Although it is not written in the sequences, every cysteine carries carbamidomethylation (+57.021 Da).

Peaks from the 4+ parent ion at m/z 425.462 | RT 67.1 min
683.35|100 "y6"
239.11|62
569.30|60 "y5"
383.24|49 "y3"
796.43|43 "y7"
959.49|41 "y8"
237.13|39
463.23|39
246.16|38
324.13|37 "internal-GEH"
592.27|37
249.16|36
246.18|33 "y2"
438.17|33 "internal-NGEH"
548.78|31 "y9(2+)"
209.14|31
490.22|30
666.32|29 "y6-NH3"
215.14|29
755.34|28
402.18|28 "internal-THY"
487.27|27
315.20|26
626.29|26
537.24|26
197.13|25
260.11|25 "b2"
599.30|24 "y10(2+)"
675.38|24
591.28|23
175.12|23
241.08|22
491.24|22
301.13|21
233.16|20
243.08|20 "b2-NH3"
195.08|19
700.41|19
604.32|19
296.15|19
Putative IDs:
  MQELTHYINGEHVK (firm)
Modifications: none | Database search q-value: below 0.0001 | Source protein: methylmalonate-semialdehyde dehydrogenase (CoA acylating) (mmsA, Q5LRC6) | Species: Ruegeria pomeroyi | Observed mass: 1697.819 Da

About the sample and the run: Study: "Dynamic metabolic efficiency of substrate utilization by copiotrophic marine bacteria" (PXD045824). Organisms in this study: Alteromonas macleodii and Ruegeria pomeroyi DSS-3. Sample conditions: strain: DSS-3; material: cells; medium: acetate. The sample was digested using trypsin. The spectra were recorded on Orbitrap Fusion.